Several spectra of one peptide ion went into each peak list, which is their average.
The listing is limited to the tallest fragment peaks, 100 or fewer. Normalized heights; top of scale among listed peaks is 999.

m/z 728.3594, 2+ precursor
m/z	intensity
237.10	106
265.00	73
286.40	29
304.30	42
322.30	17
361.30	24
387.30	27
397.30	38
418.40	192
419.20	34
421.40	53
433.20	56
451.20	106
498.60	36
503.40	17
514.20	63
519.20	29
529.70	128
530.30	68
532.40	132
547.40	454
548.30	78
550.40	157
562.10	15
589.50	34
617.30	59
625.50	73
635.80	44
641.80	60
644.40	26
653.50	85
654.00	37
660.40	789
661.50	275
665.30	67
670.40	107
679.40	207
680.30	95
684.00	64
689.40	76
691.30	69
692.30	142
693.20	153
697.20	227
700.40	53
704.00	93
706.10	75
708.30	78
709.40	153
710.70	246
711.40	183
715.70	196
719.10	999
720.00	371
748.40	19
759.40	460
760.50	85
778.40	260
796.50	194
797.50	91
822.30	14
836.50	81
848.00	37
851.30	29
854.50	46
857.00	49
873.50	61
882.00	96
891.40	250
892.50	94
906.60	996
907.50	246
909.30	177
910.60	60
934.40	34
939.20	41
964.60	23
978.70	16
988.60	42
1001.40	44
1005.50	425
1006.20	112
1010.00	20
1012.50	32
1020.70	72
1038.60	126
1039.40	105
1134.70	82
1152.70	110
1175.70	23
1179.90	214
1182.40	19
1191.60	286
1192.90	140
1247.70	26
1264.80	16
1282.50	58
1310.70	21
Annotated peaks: 418.40 y3 +NER, 547.40 y4 +E, 660.40 y5 +L, 759.40 y6 +V, 906.60 y7 +F, 1005.50 y8 +V, 1134.70 y9 +E, 1191.60 y10 +G, 265.00 b2 +TY, 322.30 b3 +G, 451.20 b4 +E, 550.40 b5 +V, 697.20 b6 +F, 796.50 b7 +V, 1038.60 b9 +LE, 1152.70 b10 +N, 530.30 y4-NH3, 988.60 y8-NH3, 433.20 b4-H2O, 532.40 b5-H2O, 679.40 b6-H2O, 778.40 b7-H2O, 891.40 b8-H2O, 1020.70 b9-H2O, 237.10 a2, 719.10 parent-H2O++, 419.20 y3 isotope, 548.30 y4 isotope, 661.50 y5 isotope, 680.30 b6-H2O isotope, 760.50 y6 isotope, 797.50 b7 isotope, 892.50 b8-H2O isotope, 907.50 y7 isotope, 1039.40 b9 isotope
Best candidate: TYGEVFVLENER (almost certain, 99%)
Theoretical neutral mass: 1454.7042 Da
Intensity explained: 64%
Cleavages seen: 9 of 11

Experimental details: The sample under study is from Schizosaccharomyces pombe. Fragmentation was carried out by CID. Low-resolution MS/MS; allow 0.5 m/z on fragment masses.